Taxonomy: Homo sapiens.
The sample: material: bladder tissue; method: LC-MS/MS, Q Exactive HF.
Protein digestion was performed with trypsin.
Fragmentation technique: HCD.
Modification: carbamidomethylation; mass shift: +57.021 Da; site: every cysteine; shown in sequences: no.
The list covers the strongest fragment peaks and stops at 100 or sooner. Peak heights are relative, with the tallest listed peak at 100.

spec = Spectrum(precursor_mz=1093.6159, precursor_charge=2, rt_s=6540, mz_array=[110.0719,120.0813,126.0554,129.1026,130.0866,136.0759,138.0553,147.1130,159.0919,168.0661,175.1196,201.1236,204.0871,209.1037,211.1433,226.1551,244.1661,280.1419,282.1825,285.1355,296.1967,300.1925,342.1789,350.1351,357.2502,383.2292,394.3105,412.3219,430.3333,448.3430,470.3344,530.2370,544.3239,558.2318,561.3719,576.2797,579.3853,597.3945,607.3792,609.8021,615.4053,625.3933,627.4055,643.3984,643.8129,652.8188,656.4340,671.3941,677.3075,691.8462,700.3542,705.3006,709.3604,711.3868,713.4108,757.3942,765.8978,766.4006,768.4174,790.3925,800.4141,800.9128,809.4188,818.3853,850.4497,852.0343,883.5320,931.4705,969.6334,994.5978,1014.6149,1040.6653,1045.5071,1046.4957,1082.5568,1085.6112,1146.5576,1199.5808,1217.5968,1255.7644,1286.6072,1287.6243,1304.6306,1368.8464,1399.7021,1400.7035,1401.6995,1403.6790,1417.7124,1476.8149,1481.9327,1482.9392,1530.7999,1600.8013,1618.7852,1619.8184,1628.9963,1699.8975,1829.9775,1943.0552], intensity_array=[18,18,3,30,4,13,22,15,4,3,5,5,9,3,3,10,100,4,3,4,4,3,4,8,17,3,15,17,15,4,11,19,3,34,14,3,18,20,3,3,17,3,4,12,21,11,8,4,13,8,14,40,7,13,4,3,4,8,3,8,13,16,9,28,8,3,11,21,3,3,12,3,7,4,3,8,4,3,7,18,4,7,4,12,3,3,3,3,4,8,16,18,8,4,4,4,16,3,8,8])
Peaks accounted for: y2 = 244.1661, b6 = 705.3006, b5 = 558.2318, y1-H2O = 129.1026, b7 = 818.3853, b12-H2O 2+ = 643.8129, b8 = 931.4705, a5 = 530.2370, immonium F = 120.0813, immonium H = 110.0719, y12 = 1255.7644, y14 isotope = 1482.9392, y3 = 357.2502, b15-NH3 2+ = 800.9128, y14 = 1481.9327, y15 = 1628.9963, y1 = 147.1130, b13-H2O 2+ = 700.3542, b15-H2O 2+ = 800.4141, immonium Y = 136.0759, a6 = 677.3075, y13 = 1368.8464, y4 = 470.3344, b12 2+ = 652.8188, y16 2+ = 883.5320, y2-H2O = 226.1551, b15 2+ = 809.4188, b17 = 1829.9775, b14 = 1530.7999, b3 = 350.1351, b18 = 1943.0552, y6 = 656.4340, b14 2+ isotope = 766.4006, a7 = 790.3925, b9 = 1045.5071, b11 = 1217.5968, b13 2+ = 709.3604, int SL = 201.1236, y1-NH3 = 130.0866, int HF = 285.1355, b13 = 1417.7124, b14 2+ = 765.8978, b10 = 1146.5576, b12 = 1304.6306, int AAH = 280.1419, b12-H2O = 1286.6072, b15-NH3 = 1600.8013, b14-NH3 2+ = 757.3942, b11-H2O = 1199.5808, y9 = 969.6334, b13-H2O 2nd isotope = 1401.6995, int AH = 209.1037, b13-H2O isotope = 1400.7035, int LSV-H2O = 282.1825, int LSV = 300.1925, int LP = 211.1433, b13-H2O = 1399.7021, y10 = 1040.6653
Possible sequences:
1. YDAAHFLINTASLLSVLLPK (99%)
PTMs: none | Theoretical neutral mass: 2185.2147 Da | Precursor mass error: +1.2 ppm | Backbone bonds with an ion: 17 of 19 | From protein: ORM1-like protein 2 (ORMDL2, Q53FV1) | Position in protein: 119-138 | Precursor neutral mass: 2185.217 Da